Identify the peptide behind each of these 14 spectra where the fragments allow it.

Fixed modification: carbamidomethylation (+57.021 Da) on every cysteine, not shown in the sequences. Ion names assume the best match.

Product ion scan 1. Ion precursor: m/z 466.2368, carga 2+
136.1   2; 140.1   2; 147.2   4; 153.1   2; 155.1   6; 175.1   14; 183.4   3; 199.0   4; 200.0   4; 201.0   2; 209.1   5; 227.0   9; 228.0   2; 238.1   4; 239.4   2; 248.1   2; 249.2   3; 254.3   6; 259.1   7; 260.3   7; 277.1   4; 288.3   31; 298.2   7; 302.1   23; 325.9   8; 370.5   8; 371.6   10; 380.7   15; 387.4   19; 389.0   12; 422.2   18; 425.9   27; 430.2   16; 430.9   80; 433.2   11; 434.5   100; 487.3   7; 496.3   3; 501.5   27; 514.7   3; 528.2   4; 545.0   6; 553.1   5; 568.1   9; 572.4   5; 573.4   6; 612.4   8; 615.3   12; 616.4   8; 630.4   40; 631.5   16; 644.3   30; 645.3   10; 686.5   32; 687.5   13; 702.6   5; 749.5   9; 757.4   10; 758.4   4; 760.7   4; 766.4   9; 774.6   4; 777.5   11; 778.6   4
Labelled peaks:
- 175.1: y1 +R
- 288.3: y2 +L
- 387.4: y3 +V
- 501.5: y4 +N
- 630.4: y5 +E
- 777.5: y6 +M(ox)
- 155.1: b2 +(+26)-AG
- 302.1: b3 +M(ox)
- 430.9: b4 +E
- 644.3: b6 +NV
- 757.4: b7 +L
- 612.4: y5-H2O
- 528.2: b5-NH3
- 631.5: y5 iso1
- 645.3: b6 iso1
- 758.4: b7 iso1
- 778.6: y6 iso1
First choice: (+26)-AGM(ox)ENVLR, 90%

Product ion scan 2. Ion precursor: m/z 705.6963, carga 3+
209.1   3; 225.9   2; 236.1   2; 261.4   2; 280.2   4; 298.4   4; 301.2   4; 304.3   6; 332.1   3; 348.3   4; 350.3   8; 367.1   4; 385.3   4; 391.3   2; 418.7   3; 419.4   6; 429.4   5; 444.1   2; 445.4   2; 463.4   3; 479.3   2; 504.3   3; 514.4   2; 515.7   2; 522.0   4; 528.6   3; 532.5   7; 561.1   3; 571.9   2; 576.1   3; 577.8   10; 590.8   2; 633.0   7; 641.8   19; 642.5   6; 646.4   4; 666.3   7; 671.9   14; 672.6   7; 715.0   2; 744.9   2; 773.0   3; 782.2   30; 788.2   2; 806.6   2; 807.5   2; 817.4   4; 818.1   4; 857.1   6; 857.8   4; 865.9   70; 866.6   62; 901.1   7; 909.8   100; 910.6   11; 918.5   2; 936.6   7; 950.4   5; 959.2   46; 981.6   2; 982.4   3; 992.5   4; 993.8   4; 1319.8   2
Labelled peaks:
- 806.6: y6
- 992.5: y8 +GE
- 561.1: y9++ +K
- 782.2: y13++
- 817.4: y14++ +A
- 865.9: y15++ +P
- 577.8: y15+++
- 909.8: y16++ +S
- 959.2: y17++ +V
- 671.9: y18+++ +P
- 385.3: b4
- 590.8: b12++
- 936.6: b17++
- 918.5: y7-NH3
- 280.2: b3-H2O
First choice: TPVSPAPSEEKGEWFTKPK, 99%

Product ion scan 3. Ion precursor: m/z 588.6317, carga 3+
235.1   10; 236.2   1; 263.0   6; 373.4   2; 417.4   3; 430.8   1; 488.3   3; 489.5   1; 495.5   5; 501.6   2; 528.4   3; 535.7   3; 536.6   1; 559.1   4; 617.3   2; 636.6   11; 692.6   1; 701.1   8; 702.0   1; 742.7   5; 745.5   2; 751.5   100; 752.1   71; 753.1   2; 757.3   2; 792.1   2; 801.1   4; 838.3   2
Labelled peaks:
- 417.4: y3 +LER
- 488.3: y4 +A
- 617.3: y5 +E
- 373.4: y6++ +K
- 535.7: y9++ +PID
- 636.6: y11++ +NS
- 701.1: y12++ +E
- 751.5: y13++ +T
- 801.1: y14++ +V
- 263.0: b2 +YV
- 792.1: y14-H2O++
- 235.1: a2
First choice: YVTENSPIDKEALER, 99%

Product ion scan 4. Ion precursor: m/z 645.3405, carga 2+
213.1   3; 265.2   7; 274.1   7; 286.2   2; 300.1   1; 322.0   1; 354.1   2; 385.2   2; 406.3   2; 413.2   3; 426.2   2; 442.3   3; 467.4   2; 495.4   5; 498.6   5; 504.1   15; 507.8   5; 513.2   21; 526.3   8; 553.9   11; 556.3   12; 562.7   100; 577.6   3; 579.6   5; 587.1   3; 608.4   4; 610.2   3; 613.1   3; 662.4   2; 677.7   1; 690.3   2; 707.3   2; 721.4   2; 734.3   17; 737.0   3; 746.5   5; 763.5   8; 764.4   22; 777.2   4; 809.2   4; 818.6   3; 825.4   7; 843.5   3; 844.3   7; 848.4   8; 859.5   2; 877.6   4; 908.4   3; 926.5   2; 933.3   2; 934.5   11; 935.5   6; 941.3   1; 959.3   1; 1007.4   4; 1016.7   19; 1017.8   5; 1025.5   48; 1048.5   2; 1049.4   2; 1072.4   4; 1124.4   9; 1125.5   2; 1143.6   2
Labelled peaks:
- 265.2: y2 +VF
- 734.3: y7
- 848.4: y8 +N
- 1048.5: y10 +SI
- 442.3: b4
- 556.3: b5 +N
- 825.4: b8 +PGD
- 926.5: b9 +T
- 1025.5: b10 +V
- 1124.4: b11 +V
- 1143.6: y11-H2O
- 908.4: b9-H2O
- 1007.4: b10-H2O
- 1125.5: b11 iso1
First choice: QISINPGDTVVF, 99%

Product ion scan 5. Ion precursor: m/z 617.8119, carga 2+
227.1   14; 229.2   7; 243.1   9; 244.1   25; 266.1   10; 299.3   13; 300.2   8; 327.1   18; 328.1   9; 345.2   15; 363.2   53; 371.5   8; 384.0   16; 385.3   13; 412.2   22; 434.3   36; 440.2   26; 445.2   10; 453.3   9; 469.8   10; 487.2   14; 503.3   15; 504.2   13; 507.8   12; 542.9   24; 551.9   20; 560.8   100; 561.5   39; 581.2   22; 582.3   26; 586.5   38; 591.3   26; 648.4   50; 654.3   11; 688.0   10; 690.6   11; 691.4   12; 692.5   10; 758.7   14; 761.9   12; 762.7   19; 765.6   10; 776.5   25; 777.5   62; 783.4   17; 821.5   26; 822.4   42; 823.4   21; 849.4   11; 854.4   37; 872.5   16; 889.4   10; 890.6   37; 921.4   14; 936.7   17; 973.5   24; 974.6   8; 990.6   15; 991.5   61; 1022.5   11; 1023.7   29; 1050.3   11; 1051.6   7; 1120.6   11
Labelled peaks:
- 363.2: y3 +SEK
- 434.3: y4 +A
- 648.4: y6 +TI
- 777.5: y7 +Q(deam)
- 890.6: y8 +L
- 991.5: y9 +T
- 560.8: y10++ +Q
- 244.1: b2 +DQ
- 345.2: b3 +T
- 872.5: b8
- 227.1: b2-NH3
- 327.1: b3-H2O
- 783.4: b7-H2O
- 854.4: b8-H2O
First choice: DQTLQ(deam)TIASEK, 99%

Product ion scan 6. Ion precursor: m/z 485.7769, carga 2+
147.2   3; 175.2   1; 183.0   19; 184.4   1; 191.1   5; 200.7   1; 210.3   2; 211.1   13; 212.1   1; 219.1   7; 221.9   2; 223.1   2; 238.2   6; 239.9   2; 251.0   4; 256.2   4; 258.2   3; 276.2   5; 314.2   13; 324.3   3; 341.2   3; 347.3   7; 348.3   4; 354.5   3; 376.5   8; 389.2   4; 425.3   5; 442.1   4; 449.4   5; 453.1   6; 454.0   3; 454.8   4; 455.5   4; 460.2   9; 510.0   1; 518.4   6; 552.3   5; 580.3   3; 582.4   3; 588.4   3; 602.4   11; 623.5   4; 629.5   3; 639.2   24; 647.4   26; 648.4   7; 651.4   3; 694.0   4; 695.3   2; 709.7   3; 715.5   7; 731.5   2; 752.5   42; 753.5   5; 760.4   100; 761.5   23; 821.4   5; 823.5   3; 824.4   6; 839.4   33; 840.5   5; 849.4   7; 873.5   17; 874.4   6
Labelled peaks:
- 147.2: y1 +K
- 276.2: y2 +E
- 389.2: y3 +L
- 518.4: y4 +E
- 647.4: y5 +E
- 760.4: y6 +I
- 873.5: y7 +L
- 211.1: b2 +PL
- 582.4: b5 +IEE
- 824.4: b7 +LE
- 258.2: y2-H2O
- 183.0: a2
- 648.4: y5 iso1
- 761.5: y6 iso1
- 874.4: y7 iso1
First choice: PLIEELEK, 99%

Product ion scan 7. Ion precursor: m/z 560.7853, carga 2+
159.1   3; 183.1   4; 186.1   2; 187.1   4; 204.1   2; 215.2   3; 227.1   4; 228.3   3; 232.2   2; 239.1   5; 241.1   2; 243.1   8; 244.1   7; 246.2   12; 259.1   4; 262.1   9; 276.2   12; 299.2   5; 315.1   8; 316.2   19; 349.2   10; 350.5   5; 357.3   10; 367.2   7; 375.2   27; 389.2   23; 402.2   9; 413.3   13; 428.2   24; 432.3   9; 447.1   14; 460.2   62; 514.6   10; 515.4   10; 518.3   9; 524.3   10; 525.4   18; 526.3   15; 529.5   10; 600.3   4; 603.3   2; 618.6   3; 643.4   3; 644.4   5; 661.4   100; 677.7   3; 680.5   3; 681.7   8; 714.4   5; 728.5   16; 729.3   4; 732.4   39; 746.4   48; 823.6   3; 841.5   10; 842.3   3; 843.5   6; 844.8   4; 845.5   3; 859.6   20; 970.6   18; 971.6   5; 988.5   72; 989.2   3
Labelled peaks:
- 262.1: y2 +EN
- 375.2: y3 +L
- 661.4: y6 +TGQ
- 732.4: y7 +A
- 845.5: y8 +L
- 276.2: b2 +FQ
- 389.2: b3 +L
- 460.2: b4 +A
- 746.4: b7 +TGQ
- 859.6: b8 +L
- 988.5: b9 +E
- 643.4: y6-H2O
- 644.4: y6-NH3
- 714.4: y7-H2O
- 259.1: b2-NH3
- 600.3: b6-H2O
- 728.5: b7-H2O
- 841.5: b8-H2O
- 970.6: b9-H2O
- 432.3: a4
First choice: FQLATGQLEN, 99%

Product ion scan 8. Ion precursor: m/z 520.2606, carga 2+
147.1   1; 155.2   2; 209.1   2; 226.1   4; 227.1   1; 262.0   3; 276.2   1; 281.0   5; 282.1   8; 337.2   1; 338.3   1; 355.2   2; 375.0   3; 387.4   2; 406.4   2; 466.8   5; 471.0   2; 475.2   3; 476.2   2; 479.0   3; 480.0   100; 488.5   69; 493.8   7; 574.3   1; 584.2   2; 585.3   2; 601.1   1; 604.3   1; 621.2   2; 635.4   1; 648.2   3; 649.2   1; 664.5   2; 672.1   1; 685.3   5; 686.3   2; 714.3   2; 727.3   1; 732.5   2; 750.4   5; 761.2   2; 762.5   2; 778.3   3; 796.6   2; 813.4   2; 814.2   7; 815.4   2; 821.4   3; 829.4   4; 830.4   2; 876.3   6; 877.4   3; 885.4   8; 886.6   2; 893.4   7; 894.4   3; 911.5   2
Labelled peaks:
- 147.1: y1 +K
- 262.0: y2 +D
- 685.3: y5 +YM(ox)L
- 814.2: y6 +E
- 885.4: y7 +A
- 226.1: b2 +(+26)-KA
- 778.3: b6
- 893.4: b7 +D
- 648.2: b5-NH3
- 761.2: b6-NH3
- 876.3: b7-NH3
- 649.2: b5-NH3 iso1
- 686.3: y5 iso1
- 815.4: y6 iso1
- 877.4: b7-NH3 iso1
- 886.6: y7 iso1
- 894.4: b7 iso1
First choice: (+26)-KAEYM(ox)LDK, 40%

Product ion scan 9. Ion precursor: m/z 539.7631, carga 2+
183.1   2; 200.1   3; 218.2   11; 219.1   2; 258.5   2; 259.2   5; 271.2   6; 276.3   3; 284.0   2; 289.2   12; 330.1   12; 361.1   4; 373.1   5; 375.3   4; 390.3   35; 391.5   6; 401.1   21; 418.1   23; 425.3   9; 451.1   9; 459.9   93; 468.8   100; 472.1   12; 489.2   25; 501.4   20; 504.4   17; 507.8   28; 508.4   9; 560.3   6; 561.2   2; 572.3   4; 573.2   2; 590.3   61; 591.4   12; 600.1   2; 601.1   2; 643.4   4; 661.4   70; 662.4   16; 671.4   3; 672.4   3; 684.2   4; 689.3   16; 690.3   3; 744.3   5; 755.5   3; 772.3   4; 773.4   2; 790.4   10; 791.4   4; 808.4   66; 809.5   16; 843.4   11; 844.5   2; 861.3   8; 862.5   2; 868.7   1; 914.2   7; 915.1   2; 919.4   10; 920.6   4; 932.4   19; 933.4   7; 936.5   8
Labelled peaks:
- 218.2: y2 +AK
- 289.2: y3 +A
- 390.3: y4 +T
- 590.3: y6 +AE
- 661.4: y7 +A
- 808.4: y8 +M(ox)
- 936.5: y9 +Q
- 468.8: y9++
- 504.4: y10++ +A
- 418.1: b4
- 489.2: b5 +A
- 560.3: b6 +A
- 689.3: b7 +E
- 790.4: b8 +T
- 861.3: b9 +A
- 932.4: b10 +A
- 200.1: y2-H2O
- 501.4: y5-H2O
- 572.3: y6-H2O
- 643.4: y7-H2O
- 919.4: y9-NH3
- 459.9: y9-H2O++
- 401.1: b4-NH3
- 671.4: b7-H2O
- 772.3: b8-H2O
- 843.4: b9-H2O
- 391.5: y4 iso1
- 561.2: b6 iso1
- 591.4: y6 iso1
- 662.4: y7 iso1
- 690.3: b7 iso1
- 809.5: y8 iso1
- 862.5: b9 iso1
- 933.4: b10 iso1
First choice: AAQM(ox)AAETAAK, 99%

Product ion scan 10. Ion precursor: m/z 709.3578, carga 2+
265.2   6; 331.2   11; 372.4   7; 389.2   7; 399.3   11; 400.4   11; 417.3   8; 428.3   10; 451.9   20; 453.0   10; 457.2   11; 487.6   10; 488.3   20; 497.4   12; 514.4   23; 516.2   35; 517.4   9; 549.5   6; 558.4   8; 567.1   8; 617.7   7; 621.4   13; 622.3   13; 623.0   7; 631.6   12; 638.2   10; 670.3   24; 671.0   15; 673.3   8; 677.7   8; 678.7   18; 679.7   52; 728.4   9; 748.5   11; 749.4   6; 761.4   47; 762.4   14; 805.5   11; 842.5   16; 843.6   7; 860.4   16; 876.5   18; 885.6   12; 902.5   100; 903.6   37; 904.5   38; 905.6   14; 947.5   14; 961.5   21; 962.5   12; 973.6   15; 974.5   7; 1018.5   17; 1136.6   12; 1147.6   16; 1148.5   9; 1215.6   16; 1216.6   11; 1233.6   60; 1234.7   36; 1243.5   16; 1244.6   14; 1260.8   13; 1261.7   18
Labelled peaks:
- 457.2: y4
- 514.4: y5 +G
- 748.5: y7 +PH
- 805.5: y8 +G
- 902.5: y9 +P
- 451.9: y9++
- 973.6: y10 +A
- 1136.6: y11 +Y
- 1233.6: y12 +P
- 617.7: y12++
- 516.2: b4
- 670.3: b6 +PG
- 904.5: b8 +PH
- 961.5: b9 +G
- 558.4: b11++ +PG
- 1243.5: b12 +Q
- 265.2: b2-NH3
- 428.3: b3-NH3
- 417.3: a3
- 488.3: a4
- 1215.6: a12 or y12-H2O
- 517.4: b4 iso1
- 903.6: y9 iso1
- 905.6: b8 iso1
- 962.5: b9 iso1
- 974.5: y10 iso1
- 1234.7: y12 iso1
- 1244.6: b12 iso1
First choice: (fo)-RPYAPGPHGPGQR, 90%

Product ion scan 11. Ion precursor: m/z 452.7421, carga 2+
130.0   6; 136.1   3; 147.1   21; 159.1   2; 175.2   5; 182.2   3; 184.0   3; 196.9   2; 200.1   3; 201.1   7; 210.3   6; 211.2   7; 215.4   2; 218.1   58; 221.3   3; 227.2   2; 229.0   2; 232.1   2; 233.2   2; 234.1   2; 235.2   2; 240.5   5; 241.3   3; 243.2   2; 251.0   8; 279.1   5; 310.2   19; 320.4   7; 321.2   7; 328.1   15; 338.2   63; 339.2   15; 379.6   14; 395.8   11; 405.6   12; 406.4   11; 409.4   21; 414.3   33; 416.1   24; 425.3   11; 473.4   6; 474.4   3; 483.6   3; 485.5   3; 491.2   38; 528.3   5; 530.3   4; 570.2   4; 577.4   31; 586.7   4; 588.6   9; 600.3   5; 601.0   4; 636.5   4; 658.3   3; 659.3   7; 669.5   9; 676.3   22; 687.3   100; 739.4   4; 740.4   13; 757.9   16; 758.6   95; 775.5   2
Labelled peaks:
- 147.1: y1 +Q
- 218.1: y2 +A
- 414.3: y4 +PV
- 577.4: y5 +Y
- 676.3: y6 +V
- 229.0: b2 +(ac)-VS
- 328.1: b3 +V
- 491.2: b4 +Y
- 687.3: b6 +PV
- 758.6: b7 +A
- 130.0: y1-NH3
- 200.1: y2-H2O
- 211.2: b2-H2O
- 310.2: b3-H2O
- 473.4: b4-H2O
- 570.2: b5-H2O
- 669.5: b6-H2O
- 740.4: b7-H2O
- 136.1: Imm-Y
First choice: (ac)-VSVYPVAQ, 80%

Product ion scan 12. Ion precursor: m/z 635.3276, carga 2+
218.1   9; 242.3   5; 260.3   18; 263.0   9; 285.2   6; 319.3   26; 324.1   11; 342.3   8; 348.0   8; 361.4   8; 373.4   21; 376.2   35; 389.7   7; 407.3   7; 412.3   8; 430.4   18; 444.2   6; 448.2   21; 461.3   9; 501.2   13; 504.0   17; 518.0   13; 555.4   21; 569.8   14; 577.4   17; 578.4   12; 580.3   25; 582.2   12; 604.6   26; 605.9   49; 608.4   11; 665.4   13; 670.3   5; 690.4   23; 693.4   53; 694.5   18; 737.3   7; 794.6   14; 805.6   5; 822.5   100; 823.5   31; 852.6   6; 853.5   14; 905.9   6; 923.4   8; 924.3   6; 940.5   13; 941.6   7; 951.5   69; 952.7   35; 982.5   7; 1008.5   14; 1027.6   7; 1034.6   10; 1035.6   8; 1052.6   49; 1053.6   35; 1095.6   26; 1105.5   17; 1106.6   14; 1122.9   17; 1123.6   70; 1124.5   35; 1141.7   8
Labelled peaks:
- 218.1: y2 +AK
- 319.3: y3 +T
- 448.2: y4 +E
- 577.4: y5 +E
- 690.4: y6 +I
- 853.5: y7 +Y
- 940.5: y8 +S
- 580.3: b4
- 693.4: b5 +I
- 822.5: b6 +E
- 951.5: b7 +E
- 1052.6: b8 +T
- 1123.6: b9 +A
- 430.4: y4-H2O
- 805.6: b6-NH3
- 1034.6: b8-H2O
- 1095.6: a9
- 694.5: b5 iso1
- 823.5: b6 iso1
- 941.6: y8 iso1
- 952.7: b7 iso1
- 1035.6: b8-H2O iso1
- 1053.6: b8 iso1
- 1124.5: b9 iso1
First choice: (+26)-RFSYIEETAK, 85%

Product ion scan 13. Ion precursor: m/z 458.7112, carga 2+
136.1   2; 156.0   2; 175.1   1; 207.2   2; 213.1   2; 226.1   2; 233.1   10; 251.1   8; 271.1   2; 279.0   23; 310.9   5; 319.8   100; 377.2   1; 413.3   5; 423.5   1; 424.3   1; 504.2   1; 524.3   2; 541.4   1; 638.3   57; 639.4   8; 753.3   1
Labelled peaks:
- 213.1: y2 +GH
- 413.3: y4 +SL
- 638.3: y6 +PQ
- 319.8: y6++
- 279.0: b2 +YD
- 504.2: b4 +PQ
- 310.9: y6-H2O++
- 251.1: a2
- 639.4: y6 iso1
First choice: YDPQSLGH, 99%

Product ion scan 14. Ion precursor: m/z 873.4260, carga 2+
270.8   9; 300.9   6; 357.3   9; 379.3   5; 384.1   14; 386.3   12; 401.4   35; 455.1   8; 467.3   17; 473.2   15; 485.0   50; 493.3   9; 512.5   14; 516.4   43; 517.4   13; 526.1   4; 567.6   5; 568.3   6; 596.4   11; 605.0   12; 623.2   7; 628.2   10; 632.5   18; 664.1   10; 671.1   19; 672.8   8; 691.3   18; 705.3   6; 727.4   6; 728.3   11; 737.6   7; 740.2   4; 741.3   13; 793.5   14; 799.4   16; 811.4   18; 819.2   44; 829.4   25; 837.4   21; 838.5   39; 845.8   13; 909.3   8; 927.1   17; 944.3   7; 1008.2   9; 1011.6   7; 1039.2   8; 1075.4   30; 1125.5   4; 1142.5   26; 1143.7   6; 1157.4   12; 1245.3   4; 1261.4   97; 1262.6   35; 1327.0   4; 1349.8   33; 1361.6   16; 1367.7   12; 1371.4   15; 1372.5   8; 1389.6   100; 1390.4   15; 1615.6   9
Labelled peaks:
- 357.3: y3 +PQL
- 485.0: y4 +Q
- 671.1: y6 +SV
- 799.4: y7 +Q
- 927.1: y8 +Q
- 1142.5: y10 +SQ
- 1367.7: y12 +PQ
- 379.3: b3 +SYQ
- 691.3: b6 +PQS
- 819.2: b7 +Q
- 1075.4: b9 +QQ
- 1261.4: b11 +SV
- 1389.6: b12 +Q
- 467.3: y4-H2O
- 909.3: y8-H2O
- 1125.5: y10-NH3
- 1371.4: b12-H2O
- 1262.6: b11 iso1
First choice: SYQPQSQQQSVQPQL, 99%

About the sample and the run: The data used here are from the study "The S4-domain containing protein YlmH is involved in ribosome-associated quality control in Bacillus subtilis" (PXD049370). Material from Bacillus subtilis subsp. subtilis str. 168 was analysed. Protease: trypsin. Spectra were acquired on Q Exactive Plus. The fragment scans are low resolution (about ±0.5 m/z).